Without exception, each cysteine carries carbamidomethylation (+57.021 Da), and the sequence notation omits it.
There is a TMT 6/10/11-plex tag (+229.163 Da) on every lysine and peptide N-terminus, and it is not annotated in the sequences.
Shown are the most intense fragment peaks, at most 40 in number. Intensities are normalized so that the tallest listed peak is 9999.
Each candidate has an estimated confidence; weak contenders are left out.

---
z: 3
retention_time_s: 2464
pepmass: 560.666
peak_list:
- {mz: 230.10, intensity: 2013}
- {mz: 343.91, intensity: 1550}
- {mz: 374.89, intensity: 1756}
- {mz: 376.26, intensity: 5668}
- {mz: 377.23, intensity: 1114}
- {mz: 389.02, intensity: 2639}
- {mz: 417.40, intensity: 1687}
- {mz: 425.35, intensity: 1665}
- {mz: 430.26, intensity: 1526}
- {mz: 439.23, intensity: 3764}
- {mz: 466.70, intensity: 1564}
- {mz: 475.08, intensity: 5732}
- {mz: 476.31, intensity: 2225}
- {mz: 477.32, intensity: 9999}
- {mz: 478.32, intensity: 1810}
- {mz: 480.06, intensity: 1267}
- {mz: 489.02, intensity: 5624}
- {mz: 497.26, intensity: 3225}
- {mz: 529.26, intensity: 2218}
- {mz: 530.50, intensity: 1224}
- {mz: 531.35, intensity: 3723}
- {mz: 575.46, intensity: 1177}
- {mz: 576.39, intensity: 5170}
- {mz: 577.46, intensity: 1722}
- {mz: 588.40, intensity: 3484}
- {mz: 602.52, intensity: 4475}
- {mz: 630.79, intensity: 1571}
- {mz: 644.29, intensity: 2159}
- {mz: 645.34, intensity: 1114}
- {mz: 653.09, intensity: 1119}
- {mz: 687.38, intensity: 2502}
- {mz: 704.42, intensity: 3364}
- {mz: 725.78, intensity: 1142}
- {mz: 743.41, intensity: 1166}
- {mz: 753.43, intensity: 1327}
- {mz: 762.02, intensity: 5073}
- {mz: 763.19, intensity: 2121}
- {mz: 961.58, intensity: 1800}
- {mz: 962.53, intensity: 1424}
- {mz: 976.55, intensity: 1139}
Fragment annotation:
376.26 y1
477.32 y2
576.39 y3
704.42 y4
389.02 b5^2
439.23 b6^2
976.55 b7
489.02 b7^2
602.52 b9^2
653.09 b10^2
687.38 y4-NH3
430.26 b6-H2O^2
377.23 y1 isotope
478.32 y2 isotope
577.46 y3 isotope
Best candidate: RFGGETVQVTK
ID confidence: 0.99
Other possibilities: none
Formula: C69[13C]8H128N18[15N]2O21
Order taken from the database: R1-E5

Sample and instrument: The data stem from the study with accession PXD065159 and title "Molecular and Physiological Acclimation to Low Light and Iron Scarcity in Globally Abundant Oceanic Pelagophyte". Sample: Pelagomonas calceolata. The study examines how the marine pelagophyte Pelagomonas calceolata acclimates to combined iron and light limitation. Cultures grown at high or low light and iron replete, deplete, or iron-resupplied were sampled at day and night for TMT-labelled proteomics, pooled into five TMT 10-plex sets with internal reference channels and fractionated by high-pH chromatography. Conditions of this sample: strain: CCMP1756; material: cells; medium: Aquil synthetic seawater; mixed conditions: iron replete, deplete and resupply at high and low light, day and night, plus pooled reference; fraction: 3. Cleavage enzyme: trypsin. Fragment spectra were generated by CID and measured on LTQ Orbitrap Velos. Expect fragment mass errors of up to 0.5 m/z.